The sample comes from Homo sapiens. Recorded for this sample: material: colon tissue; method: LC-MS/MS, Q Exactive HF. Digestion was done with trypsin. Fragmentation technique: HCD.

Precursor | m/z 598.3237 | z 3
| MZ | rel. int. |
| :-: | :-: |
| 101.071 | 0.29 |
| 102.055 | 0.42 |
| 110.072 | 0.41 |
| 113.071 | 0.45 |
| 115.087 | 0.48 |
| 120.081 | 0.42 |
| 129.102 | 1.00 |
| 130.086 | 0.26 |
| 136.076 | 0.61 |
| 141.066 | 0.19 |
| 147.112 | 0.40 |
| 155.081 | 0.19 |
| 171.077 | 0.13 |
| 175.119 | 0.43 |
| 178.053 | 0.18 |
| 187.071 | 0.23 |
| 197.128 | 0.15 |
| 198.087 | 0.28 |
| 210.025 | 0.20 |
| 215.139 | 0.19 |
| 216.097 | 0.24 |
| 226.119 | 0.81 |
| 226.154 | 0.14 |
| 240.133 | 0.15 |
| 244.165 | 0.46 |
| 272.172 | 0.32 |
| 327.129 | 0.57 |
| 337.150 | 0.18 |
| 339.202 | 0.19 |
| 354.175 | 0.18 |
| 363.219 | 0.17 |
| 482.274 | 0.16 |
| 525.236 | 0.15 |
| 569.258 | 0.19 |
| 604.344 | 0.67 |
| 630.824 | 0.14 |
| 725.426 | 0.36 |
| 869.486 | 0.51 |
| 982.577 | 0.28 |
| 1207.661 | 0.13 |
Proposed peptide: R[+0.9840]GELEPQLGSPQQKPK - probable
Chemical formula: C77H129N23O26
Cleavages seen: 6 of 15
Protein match: von Willebrand factor A domain-containing protein 8 (VWA8, A3KMH1)
Location: 1698-1713
Protein's organism: Homo sapiens
Neutral mass: 1791.949 Da
Marked peaks: 101.071 [Q immonium] | 102.055 [E immonium] | 129.102 [y1-H2O] | 130.086 [y1-NH3] | 147.112 [y1] | 198.087 [b2-NH3] | 226.154 [y2-H2O] | 244.165 [y2] | 327.129 [b3-NH3] | 339.202 [int. PQL] | 354.175 [int. PQQ] | 363.219 [y6++] | 482.274 [int. PQQK] | 569.258 [b5-NH3] | 604.344 [y11++] | 725.426 [y6] | 869.486 [y8] | 982.577 [y9] | 1207.661 [y11]